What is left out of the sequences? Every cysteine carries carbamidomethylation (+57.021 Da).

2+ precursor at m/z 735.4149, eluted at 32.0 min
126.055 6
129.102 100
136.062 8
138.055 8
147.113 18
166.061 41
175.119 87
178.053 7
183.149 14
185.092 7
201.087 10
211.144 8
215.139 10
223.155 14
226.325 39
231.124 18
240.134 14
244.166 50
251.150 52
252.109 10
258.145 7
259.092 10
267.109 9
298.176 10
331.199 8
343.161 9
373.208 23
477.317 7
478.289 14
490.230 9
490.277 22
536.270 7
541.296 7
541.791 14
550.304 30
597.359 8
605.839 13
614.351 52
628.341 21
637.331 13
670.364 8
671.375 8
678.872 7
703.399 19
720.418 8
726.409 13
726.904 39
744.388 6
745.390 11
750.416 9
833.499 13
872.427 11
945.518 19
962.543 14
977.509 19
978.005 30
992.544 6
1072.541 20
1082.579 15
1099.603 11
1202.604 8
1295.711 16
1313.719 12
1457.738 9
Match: LEKHELIEFRR (prob. 99%)
Mods: none | Molecular formula: C66H108N20O18 | Theoretical neutral mass: 1468.8150 Da | From protein: Clathrin heavy chain 1 (Cltc, P11442) | Protein positions: 1499-1509 | Organism: Rattus norvegicus | Residues the ladder does not order: I7-E8, F9-R10
Explained peaks:
y(1)	175.119
y(3)	478.289
y(5)	720.418
y(6)	833.499
y(7)	962.543
y(8)	1099.603
y(8)^2+	550.304
y(9)^2+	614.351
y(10)^2+	678.872
b(5)	637.331
b(6)	750.416
b(8)	992.544
b(10)	1295.711
y(7)-NH3	945.518
y(8)-NH3	1082.579
y(8)-H2O^2+	541.296
y(8)-NH3^2+	541.791
y(9)-NH3^2+	605.839
y(10)-NH3^2+	670.364
b(4)-H2O	490.277
a(2)	215.139
prec-H2O^2+	726.409
prec-NH3^2+	726.904
int. EK-H2O	240.134
int. EK	258.145
int. HE	267.109

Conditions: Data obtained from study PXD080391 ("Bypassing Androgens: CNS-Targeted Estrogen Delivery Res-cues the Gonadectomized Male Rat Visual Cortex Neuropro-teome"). Species: Rattus norvegicus. Experimental condition: strain: Brown Norway; material: visual cortex; treatment: orchiectomy. Protein digestion was performed with trypsin. These spectra were measured on Orbitrap Exploris 480.